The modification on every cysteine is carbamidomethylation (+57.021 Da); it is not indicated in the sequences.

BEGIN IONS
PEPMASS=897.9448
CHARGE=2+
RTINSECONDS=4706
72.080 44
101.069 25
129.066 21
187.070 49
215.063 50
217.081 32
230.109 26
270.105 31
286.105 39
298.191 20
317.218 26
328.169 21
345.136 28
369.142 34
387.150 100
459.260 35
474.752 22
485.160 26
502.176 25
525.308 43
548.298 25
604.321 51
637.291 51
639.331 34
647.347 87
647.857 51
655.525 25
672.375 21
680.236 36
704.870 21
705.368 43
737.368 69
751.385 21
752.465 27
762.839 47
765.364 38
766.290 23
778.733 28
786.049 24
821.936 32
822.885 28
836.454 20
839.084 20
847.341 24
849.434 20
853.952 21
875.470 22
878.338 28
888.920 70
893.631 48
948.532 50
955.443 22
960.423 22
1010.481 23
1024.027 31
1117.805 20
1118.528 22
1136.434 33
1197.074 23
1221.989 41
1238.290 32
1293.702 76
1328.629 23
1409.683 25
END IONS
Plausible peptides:
  [Formyl]-EGATDPTFIYFAHGLK - 0.85
PTMs: formylation on the N-terminus
Formula: C84H119N19O25
Calculated mass: 1793.8625 Da
Mass error: +7.0 ppm
Explained intensity: 38%
Bond coverage: 10 of 15
Protein match: Translationally-controlled tumor protein homolog (L484_023512, W9RVE9)
Protein positions: 149-164
Peak annotations:
317.218 → y3
525.308 → y5
672.375 → y6
948.532 → y8
548.298 → y9^2+
1293.702 → y11
647.347 → y11^2+
704.870 → y12^2+
215.063 → b2
286.105 → b3
387.150 → b4
502.176 → b5
847.341 → b8
960.423 → b9
369.142 → b4-H2O
187.070 → a2
888.920 → parent-H2O^2+
345.136 → internal-GATD
459.260 → internal-PTFI

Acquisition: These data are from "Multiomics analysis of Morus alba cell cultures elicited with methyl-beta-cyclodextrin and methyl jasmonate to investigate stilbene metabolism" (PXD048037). Species: Morus alba. Sample conditions: material: suspension culture cells; extract: total protein, phenol extraction, tryptic digest; time: 72 h. Digestion: trypsin. Setup: 6550 iFunnel Q-TOF LC/MS, CID.